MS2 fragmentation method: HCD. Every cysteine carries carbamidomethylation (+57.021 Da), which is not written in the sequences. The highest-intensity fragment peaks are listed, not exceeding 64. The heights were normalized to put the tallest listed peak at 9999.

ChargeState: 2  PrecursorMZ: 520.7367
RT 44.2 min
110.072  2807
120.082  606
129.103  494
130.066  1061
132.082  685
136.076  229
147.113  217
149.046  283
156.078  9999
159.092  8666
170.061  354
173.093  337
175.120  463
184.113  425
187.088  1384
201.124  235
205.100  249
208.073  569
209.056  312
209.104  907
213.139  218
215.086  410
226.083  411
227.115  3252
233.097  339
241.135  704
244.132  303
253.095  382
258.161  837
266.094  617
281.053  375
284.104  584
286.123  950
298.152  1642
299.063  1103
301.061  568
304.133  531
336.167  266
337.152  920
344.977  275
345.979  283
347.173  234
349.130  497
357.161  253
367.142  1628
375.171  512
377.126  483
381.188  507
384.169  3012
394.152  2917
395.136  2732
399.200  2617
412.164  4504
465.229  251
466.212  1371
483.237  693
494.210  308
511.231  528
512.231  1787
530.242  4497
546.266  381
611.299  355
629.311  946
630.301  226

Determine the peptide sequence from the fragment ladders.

The precursor has m/z 520.7367 and charge 2+, which gives a neutral mass of 1039.459 Da.

y series read C-terminus first; origin at water plus a proton (19.018):
y1 156.078: +137.060 = H
y2 227.115: +71.037 = A
y3 298.152: +71.037 = A
y4 399.200: +101.048 = T
y5 530.242: +131.042 = M
y6 629.311: +99.069 = V
The last y ion falls 411.16 short of MH+, which corresponds to a gap of unknown composition

b ladder from the N-terminus, baseline proton = 1.007:
b? 226.083: +225.076 = a gap of unknown composition
b? 412.164: +186.081 = W
b? 511.231: +99.067 = V

Result: {225.076}WVMTAAH, incomplete where a mass is shown.

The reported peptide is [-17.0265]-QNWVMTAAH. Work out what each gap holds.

The gap of 225.076 is [-17.0265]-QN, calculated 225.075.
Calculated mass 1039.455 Da; observed 1039.459 Da.

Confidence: secure
Assigned peaks: {"156.078": "y1", "159.092": "imm. W", "412.164": "b3", "530.242": "y5", "227.115": "y2", "384.169": "a3", "394.152": "b3-18", "110.072": "imm. H", "395.136": "b3-17", "399.200": "y4", "298.152": "y3", "286.123": "MTA-18 internal", "629.311": "y6", "209.104": "y2-18", "483.237": "a4", "208.073": "b2-18", "304.133": "MTA internal", "511.231": "b4", "375.171": "MTAA internal", "381.188": "y4-18", "226.083": "b2", "215.086": "MT-18 internal", "611.299": "y6-18", "233.097": "MT internal", "173.093": "TA internal", "209.056": "b2-17", "494.210": "b4-17", "244.132": "TAA internal", "205.100": "MT-28 internal"}